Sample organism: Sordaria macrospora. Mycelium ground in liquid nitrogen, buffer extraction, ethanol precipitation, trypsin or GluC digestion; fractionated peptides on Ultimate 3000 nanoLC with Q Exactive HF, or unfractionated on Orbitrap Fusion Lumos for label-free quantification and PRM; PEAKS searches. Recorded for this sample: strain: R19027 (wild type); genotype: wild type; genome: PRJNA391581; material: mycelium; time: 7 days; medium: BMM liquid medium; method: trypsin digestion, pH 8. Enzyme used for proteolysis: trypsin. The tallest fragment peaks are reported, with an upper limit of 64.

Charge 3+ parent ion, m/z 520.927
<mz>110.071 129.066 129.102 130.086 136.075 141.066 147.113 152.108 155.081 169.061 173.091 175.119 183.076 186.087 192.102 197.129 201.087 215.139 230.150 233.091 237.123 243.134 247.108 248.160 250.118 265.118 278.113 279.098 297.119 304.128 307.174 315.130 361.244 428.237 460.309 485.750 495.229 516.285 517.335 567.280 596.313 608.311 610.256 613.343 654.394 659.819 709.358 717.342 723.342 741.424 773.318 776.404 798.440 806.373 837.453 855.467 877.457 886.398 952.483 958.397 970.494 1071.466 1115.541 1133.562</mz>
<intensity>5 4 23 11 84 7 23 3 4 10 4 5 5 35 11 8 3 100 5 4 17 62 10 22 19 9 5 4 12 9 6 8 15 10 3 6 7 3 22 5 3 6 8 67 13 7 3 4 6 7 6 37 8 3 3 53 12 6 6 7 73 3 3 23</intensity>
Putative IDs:
- LEANYDGGSHGVLTK, probability 0.99
Modifications: none | Molecular formula: C67H105N19O24 | Intensity explained: 71% | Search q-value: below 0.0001 | From protein: Catalase-peroxidase (katG, A0A8S8ZXI8) | Protein positions: 598-612 | Protein's organism: Sordaria macrospora | Neutral mass: 1559.759 Da | Termini: one end was not made by the enzyme | Residues the ladder does not order: L1-E2, A3-N4
Peaks accounted for: a2 215.139 | Y immonium 136.075 | y10 970.494 | b2 243.134 | y9 855.467 | int AN 186.087 | y11 1133.562 | y1-H2O 129.102 | y1 147.113 | y2 248.160 | y5 517.335 | int NY-CO 250.118 | y3 361.244 | y6 654.394 | int EAN-H2O 297.119 | y1-NH3 130.086 | y9++ 428.237 | int EAN 315.130 | y8 798.440 | y7 741.424 | y13++ 659.819 | y10-H2O 952.483 | y10++ 485.750 | int NY 278.113 | int EA-H2O 183.076 | H immonium 110.071 | y11++ 567.280 | y2-H2O 230.150 | int YD 279.098 | int EA-CO 173.091 | y11-H2O 1115.541 | y9-H2O 837.453 | int EA 201.087 | y4 460.309